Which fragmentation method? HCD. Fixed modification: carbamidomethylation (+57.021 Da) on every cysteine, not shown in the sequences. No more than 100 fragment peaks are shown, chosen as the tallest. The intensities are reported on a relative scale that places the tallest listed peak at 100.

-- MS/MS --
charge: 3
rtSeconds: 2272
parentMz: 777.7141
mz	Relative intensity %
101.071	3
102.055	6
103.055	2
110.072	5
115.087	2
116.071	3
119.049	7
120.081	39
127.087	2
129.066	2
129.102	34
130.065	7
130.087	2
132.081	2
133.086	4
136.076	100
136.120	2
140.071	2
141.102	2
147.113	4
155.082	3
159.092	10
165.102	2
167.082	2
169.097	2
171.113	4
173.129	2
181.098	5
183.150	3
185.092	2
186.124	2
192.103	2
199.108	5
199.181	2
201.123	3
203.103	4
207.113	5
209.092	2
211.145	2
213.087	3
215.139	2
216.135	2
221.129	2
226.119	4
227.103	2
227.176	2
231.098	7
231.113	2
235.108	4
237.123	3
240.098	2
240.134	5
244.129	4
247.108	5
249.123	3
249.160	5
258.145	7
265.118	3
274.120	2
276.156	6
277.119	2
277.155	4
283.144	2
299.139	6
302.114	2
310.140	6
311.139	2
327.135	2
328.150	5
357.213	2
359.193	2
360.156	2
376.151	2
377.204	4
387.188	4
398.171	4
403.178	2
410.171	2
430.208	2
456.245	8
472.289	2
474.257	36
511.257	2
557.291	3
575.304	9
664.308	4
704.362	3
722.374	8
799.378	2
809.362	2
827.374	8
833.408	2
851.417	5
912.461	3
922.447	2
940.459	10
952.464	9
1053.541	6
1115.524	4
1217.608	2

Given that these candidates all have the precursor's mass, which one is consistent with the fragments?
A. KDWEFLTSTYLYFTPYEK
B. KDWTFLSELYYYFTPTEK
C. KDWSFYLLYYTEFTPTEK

The answer is C, KDWSFYLLYYTEFTPTEK.

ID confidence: 99%
Peaks accounted for:
147.11  y1
276.16  y2
377.20  y3
474.26  y4
575.30  y5
722.37  y6
851.42  y7
952.46  y8
1115.52  y9
244.13  b2
430.21  b3
664.31  b5
827.37  b6
940.46  b7
1053.54  b8
129.10  y1-H2O
130.09  y1-NH3
258.15  y2-H2O
359.19  y3-H2O
456.25  y4-H2O
557.29  y5-H2O
704.36  y6-H2O
833.41  y7-H2O
226.12  b2-H2O
227.10  b2-NH3
809.36  b6-H2O
922.45  b7-H2O
216.14  a2
799.38  a6
912.46  a7
171.11  int(TP-CO)
181.10  int(TP-H2O)
199.11  int(TP)
199.18  int(LL-CO)
203.10  int(TE-CO)
207.11  int(SF-CO)
213.09  int(TE-H2O)
221.13  int(FT-CO)
227.18  int(LL)
231.10  int(TE)
231.11  int(FT-H2O)
235.11  int(SF)
237.12  int(YT-CO)
247.11  int(YT-H2O)
249.12  int(FT)
249.16  int(YL-CO)
265.12  int(YT)
274.12  int(WS)
277.12  int(EF)
277.16  int(YL)
283.14  int(FY-CO)
299.14  int(YY-CO)
302.11  int(DW)
310.14  int(PTE-H2O)
311.14  int(FY)
327.14  int(YY)
328.15  int(PTE)
398.17  int(SFY)
511.26  int(SFYL)
102.06  imm(E)
120.08  imm(F)
136.08  imm(Y)
159.09  imm(W)